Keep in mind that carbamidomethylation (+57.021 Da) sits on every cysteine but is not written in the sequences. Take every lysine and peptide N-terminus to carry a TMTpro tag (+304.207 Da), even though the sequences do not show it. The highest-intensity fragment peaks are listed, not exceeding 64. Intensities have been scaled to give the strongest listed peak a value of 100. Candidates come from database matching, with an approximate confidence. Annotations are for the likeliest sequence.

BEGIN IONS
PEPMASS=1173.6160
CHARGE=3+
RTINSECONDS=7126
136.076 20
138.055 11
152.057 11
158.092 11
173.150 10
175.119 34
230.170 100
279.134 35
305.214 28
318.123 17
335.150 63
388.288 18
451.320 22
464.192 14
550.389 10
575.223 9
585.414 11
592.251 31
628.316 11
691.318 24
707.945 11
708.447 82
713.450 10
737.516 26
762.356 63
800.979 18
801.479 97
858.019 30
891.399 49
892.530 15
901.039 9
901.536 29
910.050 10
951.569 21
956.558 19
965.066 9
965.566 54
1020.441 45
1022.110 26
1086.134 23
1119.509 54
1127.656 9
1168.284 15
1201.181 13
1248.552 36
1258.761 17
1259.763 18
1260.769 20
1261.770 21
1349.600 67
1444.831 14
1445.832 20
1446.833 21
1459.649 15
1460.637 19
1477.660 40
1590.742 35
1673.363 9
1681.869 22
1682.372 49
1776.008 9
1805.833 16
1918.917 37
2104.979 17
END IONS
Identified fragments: nothing assigned
Leading candidate: unidentified
Measured neutral mass: 3517.826 Da

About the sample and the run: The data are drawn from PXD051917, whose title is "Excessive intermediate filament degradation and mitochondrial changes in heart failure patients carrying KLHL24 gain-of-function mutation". The biological source of the sample is Homo sapiens. Protease for the digest: trypsin. Acquired on Orbitrap Exploris 480 with HCD.